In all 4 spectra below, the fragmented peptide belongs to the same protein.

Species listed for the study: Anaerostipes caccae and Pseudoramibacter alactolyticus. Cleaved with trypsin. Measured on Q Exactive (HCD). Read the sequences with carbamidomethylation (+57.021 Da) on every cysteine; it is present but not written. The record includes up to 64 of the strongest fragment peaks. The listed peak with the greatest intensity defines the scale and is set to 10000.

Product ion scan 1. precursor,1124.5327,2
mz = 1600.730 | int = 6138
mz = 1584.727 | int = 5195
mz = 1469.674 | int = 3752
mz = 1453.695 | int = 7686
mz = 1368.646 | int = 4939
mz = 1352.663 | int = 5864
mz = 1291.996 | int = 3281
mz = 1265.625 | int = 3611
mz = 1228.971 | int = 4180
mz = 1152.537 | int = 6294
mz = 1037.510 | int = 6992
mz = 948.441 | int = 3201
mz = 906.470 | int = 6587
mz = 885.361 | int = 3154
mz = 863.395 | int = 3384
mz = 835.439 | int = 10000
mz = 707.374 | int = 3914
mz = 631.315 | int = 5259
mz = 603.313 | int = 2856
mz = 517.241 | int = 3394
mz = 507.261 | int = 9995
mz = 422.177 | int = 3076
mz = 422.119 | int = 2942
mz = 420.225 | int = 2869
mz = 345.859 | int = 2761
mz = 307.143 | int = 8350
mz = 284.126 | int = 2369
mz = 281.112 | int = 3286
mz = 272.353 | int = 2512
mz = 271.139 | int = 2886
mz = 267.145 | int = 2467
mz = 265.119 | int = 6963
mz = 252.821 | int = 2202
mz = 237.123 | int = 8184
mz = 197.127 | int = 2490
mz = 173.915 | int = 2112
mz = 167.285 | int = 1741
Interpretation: TYVGNIM[Oxidation]TSLDMAGASISLCK (prob. 0.99)
Labelled peaks:
mz = 1600.730 | int = 6138 | id = y15
mz = 1584.727 | int = 5195 | id = unknown
mz = 1469.674 | int = 3752 | id = unknown
mz = 1453.695 | int = 7686 | id = y14
mz = 1368.646 | int = 4939 | id = unknown
mz = 1352.663 | int = 5864 | id = y13
mz = 1291.996 | int = 3281 | id = unknown
mz = 1265.625 | int = 3611 | id = y12
mz = 1228.971 | int = 4180 | id = unknown
mz = 1152.537 | int = 6294 | id = y11
mz = 1037.510 | int = 6992 | id = y10
mz = 948.441 | int = 3201 | id = unknown
mz = 906.470 | int = 6587 | id = y9
mz = 885.361 | int = 3154 | id = unknown
mz = 863.395 | int = 3384 | id = unknown
mz = 835.439 | int = 10000 | id = y8
mz = 707.374 | int = 3914 | id = y6
mz = 631.315 | int = 5259 | id = b6-NH3
mz = 603.313 | int = 2856 | id = y5-NH3
mz = 517.241 | int = 3394 | id = b5-H2O
mz = 507.261 | int = 9995 | id = y4
mz = 422.177 | int = 3076 | id = unknown
mz = 422.119 | int = 2942 | id = unknown
mz = 420.225 | int = 2869 | id = y3
mz = 345.859 | int = 2761 | id = unknown
mz = 307.143 | int = 8350 | id = y2
mz = 284.126 | int = 2369 | id = unknown
mz = 281.112 | int = 3286 | id = unknown
mz = 272.353 | int = 2512 | id = unknown
mz = 271.139 | int = 2886 | id = int(VGN)
mz = 267.145 | int = 2467 | id = unknown
mz = 265.119 | int = 6963 | id = b2
mz = 252.821 | int = 2202 | id = unknown
mz = 237.123 | int = 8184 | id = a2
mz = 197.127 | int = 2490 | id = unknown
mz = 173.915 | int = 2112 | id = unknown
mz = 167.285 | int = 1741 | id = unknown

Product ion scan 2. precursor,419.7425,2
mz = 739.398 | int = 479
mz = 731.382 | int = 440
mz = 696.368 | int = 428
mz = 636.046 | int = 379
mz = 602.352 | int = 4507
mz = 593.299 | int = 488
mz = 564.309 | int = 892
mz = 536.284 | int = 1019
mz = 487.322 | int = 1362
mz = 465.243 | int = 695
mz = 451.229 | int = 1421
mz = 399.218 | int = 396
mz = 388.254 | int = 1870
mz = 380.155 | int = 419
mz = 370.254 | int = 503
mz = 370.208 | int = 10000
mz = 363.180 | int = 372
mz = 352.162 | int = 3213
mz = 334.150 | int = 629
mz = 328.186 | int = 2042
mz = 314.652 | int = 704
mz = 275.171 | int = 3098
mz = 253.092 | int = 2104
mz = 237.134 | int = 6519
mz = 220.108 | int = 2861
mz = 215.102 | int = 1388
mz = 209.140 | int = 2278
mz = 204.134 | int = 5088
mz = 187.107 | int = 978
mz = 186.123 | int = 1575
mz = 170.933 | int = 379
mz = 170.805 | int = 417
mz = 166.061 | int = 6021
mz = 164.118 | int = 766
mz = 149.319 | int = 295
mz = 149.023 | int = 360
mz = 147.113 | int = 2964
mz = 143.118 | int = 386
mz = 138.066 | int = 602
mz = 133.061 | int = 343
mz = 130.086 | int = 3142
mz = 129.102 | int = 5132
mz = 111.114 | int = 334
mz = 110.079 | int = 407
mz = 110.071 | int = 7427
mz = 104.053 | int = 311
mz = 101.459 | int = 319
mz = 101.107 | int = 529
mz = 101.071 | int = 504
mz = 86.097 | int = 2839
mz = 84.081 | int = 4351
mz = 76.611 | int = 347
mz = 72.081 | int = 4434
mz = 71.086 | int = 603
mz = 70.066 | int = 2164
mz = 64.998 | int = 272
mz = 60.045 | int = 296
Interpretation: VHDVLAGK (prob. 0.99)
Labelled peaks:
mz = 739.398 | int = 479 | id = unknown
mz = 731.382 | int = 440 | id = unknown
mz = 696.368 | int = 428 | id = unknown
mz = 636.046 | int = 379 | id = unknown
mz = 602.352 | int = 4507 | id = y6
mz = 593.299 | int = 488 | id = unknown
mz = 564.309 | int = 892 | id = b5
mz = 536.284 | int = 1019 | id = unknown
mz = 487.322 | int = 1362 | id = y5
mz = 465.243 | int = 695 | id = int(HDVL)
mz = 451.229 | int = 1421 | id = b4
mz = 399.218 | int = 396 | id = unknown
mz = 388.254 | int = 1870 | id = y4
mz = 380.155 | int = 419 | id = unknown
mz = 370.254 | int = 503 | id = unknown
mz = 370.208 | int = 10000 | id = y7^2
mz = 363.180 | int = 372 | id = unknown
mz = 352.162 | int = 3213 | id = b3
mz = 334.150 | int = 629 | id = b3-H2O
mz = 328.186 | int = 2042 | id = int(DVL)
mz = 314.652 | int = 704 | id = unknown
mz = 275.171 | int = 3098 | id = y3
mz = 253.092 | int = 2104 | id = int(HD)
mz = 237.134 | int = 6519 | id = b2
mz = 220.108 | int = 2861 | id = unknown
mz = 215.102 | int = 1388 | id = int(DV)
mz = 209.140 | int = 2278 | id = a2
mz = 204.134 | int = 5088 | id = y2
mz = 187.107 | int = 978 | id = y2-NH3
mz = 186.123 | int = 1575 | id = y2-H2O
mz = 170.933 | int = 379 | id = unknown
mz = 170.805 | int = 417 | id = unknown
mz = 166.061 | int = 6021 | id = unknown
mz = 164.118 | int = 766 | id = unknown
mz = 149.319 | int = 295 | id = unknown
mz = 149.023 | int = 360 | id = unknown
mz = 147.113 | int = 2964 | id = y1
mz = 143.118 | int = 386 | id = unknown
mz = 138.066 | int = 602 | id = unknown
mz = 133.061 | int = 343 | id = unknown
mz = 130.086 | int = 3142 | id = y1-NH3
mz = 129.102 | int = 5132 | id = y1-H2O
mz = 111.114 | int = 334 | id = unknown
mz = 110.079 | int = 407 | id = unknown
mz = 110.071 | int = 7427 | id = Imm-H
mz = 104.053 | int = 311 | id = unknown
mz = 101.459 | int = 319 | id = unknown
mz = 101.107 | int = 529 | id = Imm-K
mz = 101.071 | int = 504 | id = unknown
mz = 86.097 | int = 2839 | id = Imm-L/I
mz = 84.081 | int = 4351 | id = Imm-K-NH3
mz = 76.611 | int = 347 | id = unknown
mz = 72.081 | int = 4434 | id = Imm-V
mz = 71.086 | int = 603 | id = unknown
mz = 70.066 | int = 2164 | id = unknown
mz = 64.998 | int = 272 | id = unknown
mz = 60.045 | int = 296 | id = unknown

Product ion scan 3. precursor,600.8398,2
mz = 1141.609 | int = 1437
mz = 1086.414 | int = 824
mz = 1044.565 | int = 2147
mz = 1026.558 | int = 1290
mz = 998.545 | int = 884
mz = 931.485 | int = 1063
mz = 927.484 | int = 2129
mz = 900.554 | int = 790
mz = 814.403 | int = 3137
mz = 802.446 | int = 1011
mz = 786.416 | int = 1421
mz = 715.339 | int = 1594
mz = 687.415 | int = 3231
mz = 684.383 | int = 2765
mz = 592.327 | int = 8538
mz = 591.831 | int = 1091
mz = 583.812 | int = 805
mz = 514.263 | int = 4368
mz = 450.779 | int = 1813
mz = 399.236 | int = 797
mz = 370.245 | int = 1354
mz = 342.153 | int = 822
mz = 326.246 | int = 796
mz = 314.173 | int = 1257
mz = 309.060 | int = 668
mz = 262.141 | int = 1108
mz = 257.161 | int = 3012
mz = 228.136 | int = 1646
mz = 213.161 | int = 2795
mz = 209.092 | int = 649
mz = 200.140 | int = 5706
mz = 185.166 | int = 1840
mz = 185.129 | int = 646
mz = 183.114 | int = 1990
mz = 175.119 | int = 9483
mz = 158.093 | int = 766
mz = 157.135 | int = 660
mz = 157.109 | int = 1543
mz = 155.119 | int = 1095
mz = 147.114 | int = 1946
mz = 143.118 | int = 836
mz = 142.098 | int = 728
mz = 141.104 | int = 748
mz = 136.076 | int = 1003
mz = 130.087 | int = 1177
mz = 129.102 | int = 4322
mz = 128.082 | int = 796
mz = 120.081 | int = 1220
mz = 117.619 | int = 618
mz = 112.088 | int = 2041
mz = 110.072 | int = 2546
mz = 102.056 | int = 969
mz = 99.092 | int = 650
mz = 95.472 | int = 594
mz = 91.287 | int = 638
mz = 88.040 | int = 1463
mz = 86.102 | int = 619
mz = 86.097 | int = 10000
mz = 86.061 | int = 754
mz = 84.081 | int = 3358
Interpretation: RLEDSNVIVR (prob. 0.99)
Labelled peaks:
mz = 1141.609 | int = 1437 | id = unknown
mz = 1086.414 | int = 824 | id = unknown
mz = 1044.565 | int = 2147 | id = y9
mz = 1026.558 | int = 1290 | id = b9
mz = 998.545 | int = 884 | id = unknown
mz = 931.485 | int = 1063 | id = y8
mz = 927.484 | int = 2129 | id = b8
mz = 900.554 | int = 790 | id = unknown
mz = 814.403 | int = 3137 | id = b7
mz = 802.446 | int = 1011 | id = y7
mz = 786.416 | int = 1421 | id = a7
mz = 715.339 | int = 1594 | id = b6
mz = 687.415 | int = 3231 | id = y6
mz = 684.383 | int = 2765 | id = unknown
mz = 592.327 | int = 8538 | id = precursor-NH3^2
mz = 591.831 | int = 1091 | id = precursor-H2O^2
mz = 583.812 | int = 805 | id = unknown
mz = 514.263 | int = 4368 | id = b4
mz = 450.779 | int = 1813 | id = unknown
mz = 399.236 | int = 797 | id = b3
mz = 370.245 | int = 1354 | id = y3-NH3
mz = 342.153 | int = 822 | id = unknown
mz = 326.246 | int = 796 | id = unknown
mz = 314.173 | int = 1257 | id = unknown
mz = 309.060 | int = 668 | id = unknown
mz = 262.141 | int = 1108 | id = unknown
mz = 257.161 | int = 3012 | id = y2-NH3
mz = 228.136 | int = 1646 | id = unknown
mz = 213.161 | int = 2795 | id = int(VI)
mz = 209.092 | int = 649 | id = unknown
mz = 200.140 | int = 5706 | id = unknown
mz = 185.166 | int = 1840 | id = int(VI-CO)
mz = 185.129 | int = 646 | id = unknown
mz = 183.114 | int = 1990 | id = unknown
mz = 175.119 | int = 9483 | id = y1
mz = 158.093 | int = 766 | id = y1-NH3
mz = 157.135 | int = 660 | id = unknown
mz = 157.109 | int = 1543 | id = y1-H2O
mz = 155.119 | int = 1095 | id = unknown
mz = 147.114 | int = 1946 | id = unknown
mz = 143.118 | int = 836 | id = unknown
mz = 142.098 | int = 728 | id = unknown
mz = 141.104 | int = 748 | id = unknown
mz = 136.076 | int = 1003 | id = unknown
mz = 130.087 | int = 1177 | id = unknown
mz = 129.102 | int = 4322 | id = unknown
mz = 128.082 | int = 796 | id = unknown
mz = 120.081 | int = 1220 | id = unknown
mz = 117.619 | int = 618 | id = unknown
mz = 112.088 | int = 2041 | id = Imm-R-NH3
mz = 110.072 | int = 2546 | id = unknown
mz = 102.056 | int = 969 | id = Imm-E
mz = 99.092 | int = 650 | id = unknown
mz = 95.472 | int = 594 | id = unknown
mz = 91.287 | int = 638 | id = unknown
mz = 88.040 | int = 1463 | id = Imm-D
mz = 86.102 | int = 619 | id = unknown
mz = 86.097 | int = 10000 | id = Imm-L/I
mz = 86.061 | int = 754 | id = unknown
mz = 84.081 | int = 3358 | id = unknown

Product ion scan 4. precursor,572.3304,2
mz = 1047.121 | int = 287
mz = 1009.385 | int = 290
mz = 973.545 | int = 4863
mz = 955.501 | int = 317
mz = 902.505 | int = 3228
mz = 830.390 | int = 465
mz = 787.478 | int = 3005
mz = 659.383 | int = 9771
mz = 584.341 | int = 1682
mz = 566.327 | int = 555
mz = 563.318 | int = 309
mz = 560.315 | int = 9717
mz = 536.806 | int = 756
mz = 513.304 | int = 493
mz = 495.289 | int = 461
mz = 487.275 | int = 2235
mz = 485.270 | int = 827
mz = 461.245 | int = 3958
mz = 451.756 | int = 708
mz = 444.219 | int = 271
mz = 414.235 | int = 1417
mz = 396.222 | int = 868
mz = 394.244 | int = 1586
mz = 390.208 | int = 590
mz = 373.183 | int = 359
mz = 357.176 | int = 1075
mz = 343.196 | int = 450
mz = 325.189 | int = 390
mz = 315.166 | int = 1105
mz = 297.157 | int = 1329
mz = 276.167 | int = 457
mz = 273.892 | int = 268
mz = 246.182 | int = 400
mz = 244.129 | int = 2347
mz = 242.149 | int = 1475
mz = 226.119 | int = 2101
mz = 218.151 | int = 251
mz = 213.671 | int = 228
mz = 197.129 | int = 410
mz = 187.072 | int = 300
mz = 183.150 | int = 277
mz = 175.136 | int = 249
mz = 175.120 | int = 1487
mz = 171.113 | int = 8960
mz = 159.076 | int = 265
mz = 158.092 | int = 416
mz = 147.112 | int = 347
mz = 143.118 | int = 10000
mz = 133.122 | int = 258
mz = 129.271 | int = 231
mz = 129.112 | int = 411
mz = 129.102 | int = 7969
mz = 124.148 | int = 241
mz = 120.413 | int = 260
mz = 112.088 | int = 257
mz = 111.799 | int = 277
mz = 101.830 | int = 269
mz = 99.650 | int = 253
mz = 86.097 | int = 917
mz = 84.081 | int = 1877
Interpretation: AVADKVVANTR (prob. 0.99)
Labelled peaks:
mz = 1047.121 | int = 287 | id = unknown
mz = 1009.385 | int = 290 | id = unknown
mz = 973.545 | int = 4863 | id = y9
mz = 955.501 | int = 317 | id = unknown
mz = 902.505 | int = 3228 | id = y8
mz = 830.390 | int = 465 | id = unknown
mz = 787.478 | int = 3005 | id = y7
mz = 659.383 | int = 9771 | id = y6
mz = 584.341 | int = 1682 | id = b6
mz = 566.327 | int = 555 | id = b6-H2O
mz = 563.318 | int = 309 | id = precursor-H2O^2
mz = 560.315 | int = 9717 | id = y5
mz = 536.806 | int = 756 | id = y10^2
mz = 513.304 | int = 493 | id = unknown
mz = 495.289 | int = 461 | id = unknown
mz = 487.275 | int = 2235 | id = y9^2
mz = 485.270 | int = 827 | id = b5
mz = 461.245 | int = 3958 | id = y4
mz = 451.756 | int = 708 | id = y8^2
mz = 444.219 | int = 271 | id = y4-NH3
mz = 414.235 | int = 1417 | id = int(VADK)
mz = 396.222 | int = 868 | id = unknown
mz = 394.244 | int = 1586 | id = y7^2
mz = 390.208 | int = 590 | id = y3
mz = 373.183 | int = 359 | id = y3-NH3
mz = 357.176 | int = 1075 | id = b4
mz = 343.196 | int = 450 | id = int(DKV)
mz = 325.189 | int = 390 | id = unknown
mz = 315.166 | int = 1105 | id = int(ADK)
mz = 297.157 | int = 1329 | id = unknown
mz = 276.167 | int = 457 | id = y2
mz = 273.892 | int = 268 | id = unknown
mz = 246.182 | int = 400 | id = unknown
mz = 244.129 | int = 2347 | id = int(DK)
mz = 242.149 | int = 1475 | id = b3
mz = 226.119 | int = 2101 | id = unknown
mz = 218.151 | int = 251 | id = unknown
mz = 213.671 | int = 228 | id = unknown
mz = 197.129 | int = 410 | id = unknown
mz = 187.072 | int = 300 | id = int(AD)
mz = 183.150 | int = 277 | id = unknown
mz = 175.136 | int = 249 | id = unknown
mz = 175.120 | int = 1487 | id = y1
mz = 171.113 | int = 8960 | id = b2
mz = 159.076 | int = 265 | id = int(AD-CO)
mz = 158.092 | int = 416 | id = y1-NH3
mz = 147.112 | int = 347 | id = unknown
mz = 143.118 | int = 10000 | id = a2
mz = 133.122 | int = 258 | id = unknown
mz = 129.271 | int = 231 | id = unknown
mz = 129.112 | int = 411 | id = Imm-R
mz = 129.102 | int = 7969 | id = unknown
mz = 124.148 | int = 241 | id = unknown
mz = 120.413 | int = 260 | id = unknown
mz = 112.088 | int = 257 | id = Imm-R-NH3
mz = 111.799 | int = 277 | id = unknown
mz = 101.830 | int = 269 | id = unknown
mz = 99.650 | int = 253 | id = unknown
mz = 86.097 | int = 917 | id = unknown
mz = 84.081 | int = 1877 | id = Imm-K-NH3

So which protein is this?
phosphoenolpyruvate--glycerone phosphotransferase (dhaK, E6MJW8, Pseudoramibacter alactolyticus).

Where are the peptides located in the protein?
RLEDSNVIVR (29-38), AVADKVVANTR (173-183), VHDVLAGK (275-282), TYVGNIMTSLDMAGASISLCK (289-309).

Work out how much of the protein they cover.
The protein has 330 residues and they cover 50 of them (15%).